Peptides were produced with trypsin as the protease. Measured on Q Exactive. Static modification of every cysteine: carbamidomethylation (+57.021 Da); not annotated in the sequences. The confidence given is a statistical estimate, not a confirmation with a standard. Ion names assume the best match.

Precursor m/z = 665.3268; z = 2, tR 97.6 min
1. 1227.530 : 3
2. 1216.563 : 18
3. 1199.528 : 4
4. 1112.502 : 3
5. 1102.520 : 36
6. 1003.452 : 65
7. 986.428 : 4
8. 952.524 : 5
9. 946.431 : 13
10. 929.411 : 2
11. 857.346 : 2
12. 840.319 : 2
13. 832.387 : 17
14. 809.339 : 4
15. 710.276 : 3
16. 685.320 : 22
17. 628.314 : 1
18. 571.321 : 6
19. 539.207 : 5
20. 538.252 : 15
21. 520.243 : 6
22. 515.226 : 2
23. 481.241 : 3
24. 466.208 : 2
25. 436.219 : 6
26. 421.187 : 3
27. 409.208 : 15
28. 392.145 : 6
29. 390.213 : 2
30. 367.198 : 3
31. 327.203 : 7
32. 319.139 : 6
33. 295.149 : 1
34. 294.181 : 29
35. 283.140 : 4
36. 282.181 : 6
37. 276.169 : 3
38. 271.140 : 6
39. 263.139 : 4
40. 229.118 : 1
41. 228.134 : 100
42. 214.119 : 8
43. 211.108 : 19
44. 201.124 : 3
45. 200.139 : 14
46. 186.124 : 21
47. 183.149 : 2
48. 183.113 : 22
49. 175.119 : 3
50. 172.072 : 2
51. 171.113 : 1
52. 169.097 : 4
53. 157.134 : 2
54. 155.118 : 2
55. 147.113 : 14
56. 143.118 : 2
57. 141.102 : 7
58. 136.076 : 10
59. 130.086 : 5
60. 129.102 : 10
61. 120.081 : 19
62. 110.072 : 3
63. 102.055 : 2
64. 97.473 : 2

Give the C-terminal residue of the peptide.
Lysine, i.e. K.

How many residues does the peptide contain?
Residue count: 11.

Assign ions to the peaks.
228.134 (b2) | 1003.452 (y8) | 1102.520 (y9) | 294.181 (y2) | 685.320 (y5) | 186.124 (internal-NV-28) | 120.081 (imm. F) | 211.108 (b2-17) | 1216.563 (y10) | 832.387 (y6) | 409.208 (y3) | 538.252 (y4) | 147.113 (y1) | 200.139 (a2) | 946.431 (y7) | 129.102 (y1-18) | 214.119 (internal-NV) | 327.203 (b3) | 319.139 (internal-GNF) | 271.140 (internal-NVG) | 392.145 (internal-FED) | 520.243 (y4-18) | 130.086 (y1-17) | 986.428 (y8-17) | 1199.528 (y10-17) | 481.241 (b5-17) | 367.198 (b4-17) | 276.169 (y2-18) | 172.072 (internal-GN) | 102.055 (imm. E) | 466.208 (internal-GNFF) | 929.411 (y7-17) | 628.314 (b6-17)

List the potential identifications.
INVGNFFEDFK (confident)

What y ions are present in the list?
y1, y2, y3, y4, y5, y6, y7, y8, y9 and y10.

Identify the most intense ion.
The signal at m/z 228.134 corresponds to b2, namely the first 2 residues (IN), charge 1+.

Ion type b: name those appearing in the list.
b2 and b3.

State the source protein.
Mesaconyl-CoA hydratase (LMG27198_19960, A0A9W6GU99, Methylocystis echinoides), residues 6 to 16 (shared; other genes: 2).